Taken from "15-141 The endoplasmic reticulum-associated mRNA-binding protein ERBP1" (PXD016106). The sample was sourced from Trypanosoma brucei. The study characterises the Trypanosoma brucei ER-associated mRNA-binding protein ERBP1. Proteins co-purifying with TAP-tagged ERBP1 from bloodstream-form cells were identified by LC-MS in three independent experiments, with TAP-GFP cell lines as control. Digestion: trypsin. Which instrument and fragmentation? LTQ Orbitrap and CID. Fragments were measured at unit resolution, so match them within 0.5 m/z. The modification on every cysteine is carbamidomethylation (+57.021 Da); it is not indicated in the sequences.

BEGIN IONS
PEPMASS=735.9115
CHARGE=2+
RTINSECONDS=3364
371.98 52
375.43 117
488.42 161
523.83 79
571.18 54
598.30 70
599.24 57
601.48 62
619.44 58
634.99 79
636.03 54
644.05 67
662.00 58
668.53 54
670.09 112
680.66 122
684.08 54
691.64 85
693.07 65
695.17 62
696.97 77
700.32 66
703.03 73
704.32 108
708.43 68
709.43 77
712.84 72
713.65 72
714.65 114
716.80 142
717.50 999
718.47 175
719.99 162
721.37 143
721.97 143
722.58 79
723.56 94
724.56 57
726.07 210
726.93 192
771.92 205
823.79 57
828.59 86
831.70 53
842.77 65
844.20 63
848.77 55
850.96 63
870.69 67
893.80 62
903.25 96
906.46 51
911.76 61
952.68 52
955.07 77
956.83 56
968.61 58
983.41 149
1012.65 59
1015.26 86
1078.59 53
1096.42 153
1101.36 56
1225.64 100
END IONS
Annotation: 375.43 (y3); 488.42 (y4); 601.48 (y5); 644.05 (y11++); 691.64 (y12-H2O++); 714.65 (y6); 870.69 (b8); 983.41 (b9); 1078.59 (b10-H2O); 1225.64 (b11)
Call: ALTDDLQLLIEAR
Posterior probability: 99%
Alternatives: none
Elemental formula: C64H111N17O22
Intensity explained: 15%